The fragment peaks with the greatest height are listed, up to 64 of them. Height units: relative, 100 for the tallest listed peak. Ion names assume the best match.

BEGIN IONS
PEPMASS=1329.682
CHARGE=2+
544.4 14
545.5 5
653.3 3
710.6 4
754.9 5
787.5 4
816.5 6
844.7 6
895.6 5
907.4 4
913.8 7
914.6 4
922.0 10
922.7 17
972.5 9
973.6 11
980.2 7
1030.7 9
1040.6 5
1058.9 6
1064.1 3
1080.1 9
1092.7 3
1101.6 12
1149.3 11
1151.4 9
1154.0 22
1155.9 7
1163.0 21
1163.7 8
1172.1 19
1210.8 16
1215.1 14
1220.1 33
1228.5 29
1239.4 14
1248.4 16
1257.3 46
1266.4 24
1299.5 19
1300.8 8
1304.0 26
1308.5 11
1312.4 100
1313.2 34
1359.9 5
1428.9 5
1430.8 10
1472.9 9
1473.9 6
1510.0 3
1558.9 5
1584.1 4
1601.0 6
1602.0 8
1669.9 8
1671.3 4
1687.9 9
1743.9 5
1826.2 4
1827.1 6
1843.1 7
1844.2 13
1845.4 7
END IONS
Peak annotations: y22++ 1215.1; y5 544.4; y10 1101.6; y16++ 922.0; y9 972.5; y16 1843.1; b8 816.5; y14 1601.0; b10-H2O 1040.6; b16 1743.9; y5 isotope 545.5; y7 787.5
Putative peptide: ETVGNVTDNKELEKEGQQDKVIGK (high)
Modified residues: none
Theoretical neutral mass: 2657.3508 Da
Matched intensity: 12%
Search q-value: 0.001
Protein: Uncharacterized protein (NWMN_1527, A0A0H3K8J1)
Location: 16-39
Precursor neutral mass: 2657.349 Da

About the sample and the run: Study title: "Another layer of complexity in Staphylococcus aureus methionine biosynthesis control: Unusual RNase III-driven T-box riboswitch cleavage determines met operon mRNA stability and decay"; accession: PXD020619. The sample under study is from Staphylococcus aureus subsp. aureus str. Newman. Conditions of this sample: strain: Newman; material: cells; medium: chemically defined medium without methionine; treatment: methionine addition after methionine deprivation; dose: 10 mM methionine. The proteins were cleaved with trypsin. MS2 resolution: low (0.5 m/z tolerance).